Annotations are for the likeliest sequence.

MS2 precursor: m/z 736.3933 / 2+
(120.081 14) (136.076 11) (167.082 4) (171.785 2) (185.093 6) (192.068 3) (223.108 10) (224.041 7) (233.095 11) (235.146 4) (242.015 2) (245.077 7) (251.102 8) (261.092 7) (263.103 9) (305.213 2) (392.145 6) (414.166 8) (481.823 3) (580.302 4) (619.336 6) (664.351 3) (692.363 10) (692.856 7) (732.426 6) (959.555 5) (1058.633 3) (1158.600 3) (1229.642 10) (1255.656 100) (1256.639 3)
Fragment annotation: 619.336 y6, 732.426 y7, 959.555 y9, 1058.633 y10, 251.102 b2, 414.166 b3, 233.095 b2-H2O, 223.108 a2, 136.076 immonium Y
Proposed peptides:
1) SYYVNLISTGQVK, probable, 90%
Formula: C67H106N16O21
Share of listed intensity explained: 24%
Backbone bonds with an ion: 5 of 12
Species: Bacillus subtilis

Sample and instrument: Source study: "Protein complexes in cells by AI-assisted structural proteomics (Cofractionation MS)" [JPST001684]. The sample analysed here came from Bacillus subtilis subsp. subtilis str. 168. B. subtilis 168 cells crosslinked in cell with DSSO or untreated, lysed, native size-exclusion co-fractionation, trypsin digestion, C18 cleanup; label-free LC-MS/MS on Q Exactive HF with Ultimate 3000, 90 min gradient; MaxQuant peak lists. Conditions of this sample: strain: 168. Digest: trypsin.